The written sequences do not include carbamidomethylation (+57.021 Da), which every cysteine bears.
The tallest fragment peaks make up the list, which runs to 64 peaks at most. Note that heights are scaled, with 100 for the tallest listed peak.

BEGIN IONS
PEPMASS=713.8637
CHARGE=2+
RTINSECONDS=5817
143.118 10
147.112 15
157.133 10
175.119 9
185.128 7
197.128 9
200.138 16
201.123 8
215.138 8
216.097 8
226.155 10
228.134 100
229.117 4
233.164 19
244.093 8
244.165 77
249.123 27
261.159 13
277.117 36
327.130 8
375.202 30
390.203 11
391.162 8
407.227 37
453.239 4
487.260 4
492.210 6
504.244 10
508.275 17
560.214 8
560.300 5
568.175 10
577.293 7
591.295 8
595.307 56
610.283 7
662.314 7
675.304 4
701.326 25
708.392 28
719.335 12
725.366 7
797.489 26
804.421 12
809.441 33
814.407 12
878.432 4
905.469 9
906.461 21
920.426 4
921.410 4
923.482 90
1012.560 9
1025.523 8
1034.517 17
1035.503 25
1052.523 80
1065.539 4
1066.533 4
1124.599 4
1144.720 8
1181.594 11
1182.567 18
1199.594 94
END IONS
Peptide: [Carbamyl]-AIFENTLSTYPK, probability 99%
Mods: carbamylation on the N-terminus; Monoisotopic mass: 1425.7140 Da; Precursor error: -0.8 ppm; Matched intensity: 83%; Protein's organism: Homo sapiens; Observed mass: 1425.713 Da; Order not fixed by the main ion series: A1-I2
Identified fragments:
- y1, 147.112
- internal TL-18, 197.128
- a2, 200.138
- internal LS, 201.123
- internal TL, 215.138
- internal NT, 216.097
- y2-18, 226.155
- b2, 228.134
- internal IF-28, 233.164
- internal EN, 244.093
- y2, 244.165
- internal FE-28, 249.123
- internal IF, 261.159
- internal FE, 277.117
- b3, 375.202
- y3-17, 390.203
- internal FEN, 391.162
- y3, 407.227
- y8-18^2+, 453.239
- internal FENT, 492.210
- b4, 504.244
- y4, 508.275
- y5-18, 577.293
- y10-18^2+, 591.295
- y5, 595.307
- b6-18, 701.326
- y6, 708.392
- b6, 719.335
- y7, 809.441
- b7-18, 814.407
- y8-18, 905.469
- y8-17, 906.461
- y8, 923.482
- y9-18, 1034.517
- y9-17, 1035.503
- y9, 1052.523
- y10-17, 1182.567
- y10, 1199.594

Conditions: Species of origin: Homo sapiens. Recorded for this sample: strain: NB4; material: cells; medium: RPMI-1640; method: label-free nanoLC-MS/MS, Q Exactive, Top10 HCD. Digest: trypsin. Frag. method: HCD.